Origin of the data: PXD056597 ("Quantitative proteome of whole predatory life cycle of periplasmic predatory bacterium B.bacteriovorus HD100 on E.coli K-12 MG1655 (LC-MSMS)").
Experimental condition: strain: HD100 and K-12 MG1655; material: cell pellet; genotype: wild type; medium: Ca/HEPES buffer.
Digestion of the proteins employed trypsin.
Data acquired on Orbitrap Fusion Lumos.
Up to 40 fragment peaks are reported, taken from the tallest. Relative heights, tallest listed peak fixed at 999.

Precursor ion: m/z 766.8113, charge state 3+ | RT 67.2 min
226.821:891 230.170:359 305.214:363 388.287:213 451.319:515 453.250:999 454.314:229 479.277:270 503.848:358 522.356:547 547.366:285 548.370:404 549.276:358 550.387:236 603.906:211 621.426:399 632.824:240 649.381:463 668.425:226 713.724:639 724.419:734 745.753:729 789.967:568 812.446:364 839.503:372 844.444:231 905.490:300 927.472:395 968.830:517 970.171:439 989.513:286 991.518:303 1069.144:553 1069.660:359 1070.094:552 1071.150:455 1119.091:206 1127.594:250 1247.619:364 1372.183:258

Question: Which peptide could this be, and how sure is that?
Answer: (tmtpro)-GK(tmtpro)LVSIEEGGVVAK(tmtpro) [0.99]

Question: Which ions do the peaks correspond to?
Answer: 789.967 = b10(2+); 522.356 = y2; 451.319 = y1; 621.426 = y3; 839.503 = b11(2+); 305.214 = whole tag; 503.848 = b4(2+); 547.366 = b5(2+); 454.314 = b3(2+); 668.425 = b7(2+); 603.906 = b6(2+)

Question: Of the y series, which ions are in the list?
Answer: y1, y2 and y3.

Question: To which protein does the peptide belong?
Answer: Holliday junction branch migration complex subunit RuvA (ruvA, Q6MKB7), residues 131 to 144.

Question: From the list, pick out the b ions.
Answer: b3, b4, b5, b6, b7, b10 and b11.